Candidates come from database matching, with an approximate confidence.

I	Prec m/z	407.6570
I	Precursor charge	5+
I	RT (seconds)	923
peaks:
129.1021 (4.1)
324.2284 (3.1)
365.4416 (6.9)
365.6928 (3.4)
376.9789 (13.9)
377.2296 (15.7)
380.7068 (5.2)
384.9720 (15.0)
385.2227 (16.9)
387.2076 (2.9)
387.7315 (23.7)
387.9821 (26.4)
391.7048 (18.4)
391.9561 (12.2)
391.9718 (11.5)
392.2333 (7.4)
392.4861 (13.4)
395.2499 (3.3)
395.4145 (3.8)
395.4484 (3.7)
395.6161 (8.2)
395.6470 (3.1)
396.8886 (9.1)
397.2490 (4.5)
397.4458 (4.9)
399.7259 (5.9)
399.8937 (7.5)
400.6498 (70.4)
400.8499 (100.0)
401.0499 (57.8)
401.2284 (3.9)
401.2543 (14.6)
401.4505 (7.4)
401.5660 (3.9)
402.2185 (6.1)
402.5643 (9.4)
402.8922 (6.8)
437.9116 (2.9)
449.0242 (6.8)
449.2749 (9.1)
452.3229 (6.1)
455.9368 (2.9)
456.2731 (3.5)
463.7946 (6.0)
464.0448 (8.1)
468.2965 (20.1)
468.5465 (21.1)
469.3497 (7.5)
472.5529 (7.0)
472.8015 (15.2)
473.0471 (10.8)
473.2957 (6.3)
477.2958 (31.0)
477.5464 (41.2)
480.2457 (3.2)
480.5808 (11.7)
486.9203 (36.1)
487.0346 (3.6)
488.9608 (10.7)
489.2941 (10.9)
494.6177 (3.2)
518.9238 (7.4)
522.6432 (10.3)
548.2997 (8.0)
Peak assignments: none
Candidate: no confident match
Observed mass: 2033.249 Da

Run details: The sample derives from Chlamydomonas reinhardtii. Native lysate fractionated on BioSep SEC-s-4000; fractions crosslinked with 0.5 mM DSSO for 1 h, ultrafiltered, reduced/alkylated, digested with trypsin or chymotrypsin, C18 desalted; Orbitrap Fusion Lumos, 135 min data-dependent MS2 (CID) and MS3 (HCD) crosslink method. Sample details: run type: fraction series; strain: UTEX 90; material: whole-cell native extract; treatment: DSSO crosslinking (0.5 mM, 1 hour); extract: size exclusion chromatography fraction of native extract; fraction: SEC fraction 16. The peptides result from digestion with chymotrypsin. Spectra were recorded on Orbitrap Fusion Lumos using CID fragmentation.